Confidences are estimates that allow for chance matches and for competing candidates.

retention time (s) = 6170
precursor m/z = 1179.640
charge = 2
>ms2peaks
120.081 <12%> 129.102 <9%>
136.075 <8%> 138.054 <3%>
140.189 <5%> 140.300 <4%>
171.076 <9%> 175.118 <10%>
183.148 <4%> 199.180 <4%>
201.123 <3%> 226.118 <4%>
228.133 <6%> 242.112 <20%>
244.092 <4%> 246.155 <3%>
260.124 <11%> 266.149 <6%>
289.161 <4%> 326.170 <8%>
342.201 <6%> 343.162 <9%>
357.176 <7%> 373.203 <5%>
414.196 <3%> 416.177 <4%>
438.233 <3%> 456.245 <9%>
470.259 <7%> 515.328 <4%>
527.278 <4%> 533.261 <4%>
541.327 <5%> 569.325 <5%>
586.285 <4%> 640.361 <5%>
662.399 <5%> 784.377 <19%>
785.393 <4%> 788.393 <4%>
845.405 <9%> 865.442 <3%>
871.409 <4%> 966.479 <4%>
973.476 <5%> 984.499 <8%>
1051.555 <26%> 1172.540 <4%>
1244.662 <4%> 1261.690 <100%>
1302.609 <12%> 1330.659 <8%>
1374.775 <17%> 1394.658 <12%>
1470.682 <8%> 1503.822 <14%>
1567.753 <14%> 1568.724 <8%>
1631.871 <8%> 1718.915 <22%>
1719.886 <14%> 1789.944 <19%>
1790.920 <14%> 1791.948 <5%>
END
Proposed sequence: LLDAGVASQEIPLPYEFIINR
Estimated confidence: low
Other candidates: LLDAGVASQEIPLPYEFLINR (low)
These differ only by I and L, which have the same mass.
Observed mass: 2357.265 Da
Peak labels, assuming the first: {"Imm-F": 120.081, "Imm-Y": 136.075, "y1": 175.118, "a2": 199.180, "internal IN": 228.133, "internal DAG": 244.092, "y2": 289.161, "b3": 342.201, "internal DAGV": 343.162, "internal LDAG": 357.176, "internal ASQE": 416.177, "b5": 470.259, "y4": 515.328, "b6": 569.325, "b7": 640.361, "y5": 662.399, "b10-H2O": 966.479, "b10": 984.499, "y8": 1051.555, "y10-NH3": 1244.662, "y10": 1261.690, "y11": 1374.775, "y12": 1503.822, "y13": 1631.871, "y14": 1718.915, "y15": 1789.944}

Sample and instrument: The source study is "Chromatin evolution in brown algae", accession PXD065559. Experimental condition: organism: Undaria pinnatifida; medium: Provasoli enriched seawater; extract: acid-extracted histones, in-gel trypsin digest; method: Orbitrap Astral, data-dependent acquisition. Protein digestion was performed with trypsin. The data were collected using HCD fragmentation.